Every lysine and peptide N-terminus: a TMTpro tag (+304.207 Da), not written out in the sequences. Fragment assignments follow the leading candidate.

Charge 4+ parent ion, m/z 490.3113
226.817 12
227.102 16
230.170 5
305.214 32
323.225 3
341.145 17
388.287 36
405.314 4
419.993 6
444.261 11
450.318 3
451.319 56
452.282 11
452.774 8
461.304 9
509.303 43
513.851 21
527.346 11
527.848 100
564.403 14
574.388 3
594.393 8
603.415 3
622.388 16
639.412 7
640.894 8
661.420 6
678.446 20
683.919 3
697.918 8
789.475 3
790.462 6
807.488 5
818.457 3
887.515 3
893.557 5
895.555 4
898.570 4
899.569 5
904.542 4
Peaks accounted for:
y1: 451.319
y2: 564.403
y3: 678.446
y4: 807.488
y5: 904.542
y5++: 452.774
b1: 452.282
b2: 509.303
b3: 622.388
b4++: 527.848
b6++: 640.894
b7++: 697.918
y3-NH3: 661.420
y4-H2O: 789.475
y4-NH3: 790.462
y5-NH3: 887.515
y5-NH3++: 444.261
a3: 594.393
PE internal: 227.102
PEN internal: 341.145
GIK internal: 603.415
cleaved tag: 305.214
Top hit: FGIKPENLK
Confidence: 0.99
Calculated mass: 1957.2182 Da
Precursor error: -1.1 ppm
Intensity explained: 73%
Bond coverage: 8 of 8
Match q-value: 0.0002
Source protein: Glycine--tRNA ligase (glyQS, Q6MNT9)
Protein positions: 230-238
Observed mass: 1957.216 Da

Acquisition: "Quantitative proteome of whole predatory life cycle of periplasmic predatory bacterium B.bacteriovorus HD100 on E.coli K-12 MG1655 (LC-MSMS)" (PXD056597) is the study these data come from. The sample was taken from Bdellovibrio bacteriovorus HD100. Cell pellets boiled in SDS/DTT, SP3 cleanup, trypsin digestion, TMTpro 18-plex labelling with pooled reference, high-pH reversed-phase prefractionation into 9 pools, nano-LC C18 DDA on Orbitrap with HCD. The proteins had been digested by trypsin. Analysis was carried out on Orbitrap Fusion Lumos.